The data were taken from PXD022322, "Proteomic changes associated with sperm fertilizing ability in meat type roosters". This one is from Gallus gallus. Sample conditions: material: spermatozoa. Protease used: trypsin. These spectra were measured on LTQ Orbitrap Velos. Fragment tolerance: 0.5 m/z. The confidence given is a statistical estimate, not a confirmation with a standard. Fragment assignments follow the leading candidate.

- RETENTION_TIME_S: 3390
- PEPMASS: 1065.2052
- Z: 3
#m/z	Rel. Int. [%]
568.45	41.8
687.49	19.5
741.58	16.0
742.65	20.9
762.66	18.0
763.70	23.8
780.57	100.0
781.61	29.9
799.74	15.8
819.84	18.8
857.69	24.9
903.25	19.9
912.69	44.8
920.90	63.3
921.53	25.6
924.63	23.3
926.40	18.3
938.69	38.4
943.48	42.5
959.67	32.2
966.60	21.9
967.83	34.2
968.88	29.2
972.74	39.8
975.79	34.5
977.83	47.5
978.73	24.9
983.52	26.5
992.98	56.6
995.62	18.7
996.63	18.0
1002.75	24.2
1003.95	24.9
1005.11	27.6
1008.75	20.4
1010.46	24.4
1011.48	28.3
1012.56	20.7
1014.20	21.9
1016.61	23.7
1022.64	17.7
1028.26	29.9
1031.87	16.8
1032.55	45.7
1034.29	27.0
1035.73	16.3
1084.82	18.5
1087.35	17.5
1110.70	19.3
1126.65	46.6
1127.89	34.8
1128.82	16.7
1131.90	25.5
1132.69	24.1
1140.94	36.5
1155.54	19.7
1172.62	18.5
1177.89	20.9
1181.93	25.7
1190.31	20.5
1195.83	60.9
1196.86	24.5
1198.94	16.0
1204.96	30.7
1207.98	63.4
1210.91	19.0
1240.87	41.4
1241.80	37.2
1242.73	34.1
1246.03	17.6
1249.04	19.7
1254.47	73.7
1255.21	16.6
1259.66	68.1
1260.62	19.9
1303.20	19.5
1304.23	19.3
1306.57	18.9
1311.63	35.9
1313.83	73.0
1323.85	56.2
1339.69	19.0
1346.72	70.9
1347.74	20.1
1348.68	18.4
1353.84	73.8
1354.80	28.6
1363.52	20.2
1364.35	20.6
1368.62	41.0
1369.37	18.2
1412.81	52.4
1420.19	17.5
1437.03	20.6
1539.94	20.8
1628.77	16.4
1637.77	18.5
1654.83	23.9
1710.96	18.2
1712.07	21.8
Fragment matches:
- y5, 568.45
- y7 +PD, 780.57
- y8 +Y, 943.48
- y10 +TQ, 1172.62
- y11 +S, 1259.66
- y12 +S, 1346.72
- y13^2 +H, 742.65
- y15 +GN, 1654.83
- y16^2 +W, 920.90
- y17^2 +I, 977.83
- y18^2 +I, 1034.29
- y20^2 +NV, 1140.94
- y21^2 +K, 1204.96
- y22^2 +V, 1254.47
- y23^2 +D, 1311.63
- y24^2 +N, 1368.62
- y26^3 +TS, 975.79
- b7, 687.49
- b12, 1240.87
- b13 +I, 1353.84
- b14 +W, 1539.94
- b16 +GN, 1710.96
- b17^2 +H, 924.63
- b22^2, 1207.98
- b24^2 +PD, 1313.83
- b25^2 +V, 1363.52
- b26^2 +N, 1420.19
- b27^3 +H, 992.98
- y15-NH3, 1637.77
- b11-NH3, 1110.70
- b19-H2O^2 or y27-H2O^3, 1002.75
- y7 M+1, 781.61
- b12 M+1, 1241.80
- y11 M+1, 1260.62
- y12 M+1, 1347.74
- b13 M+1, 1354.80
- b16 M+1, 1712.07
Proposed peptides:
* LGVTSNDVKNVIIWGNHSSTQYPDVNHAK, 0.99
Chemical formula: C140H217N41O45
Calculated mass: 3192.5952 Da
Precursor mass error: -0.5 ppm
Intensity explained: 47%
Bond coverage: 20 of 28
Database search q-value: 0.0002
From protein: Malate dehydrogenase, cytoplasmic (MDH1, Q5ZME2)
Organism: Gallus gallus
Precursor neutral mass: 3192.594 Da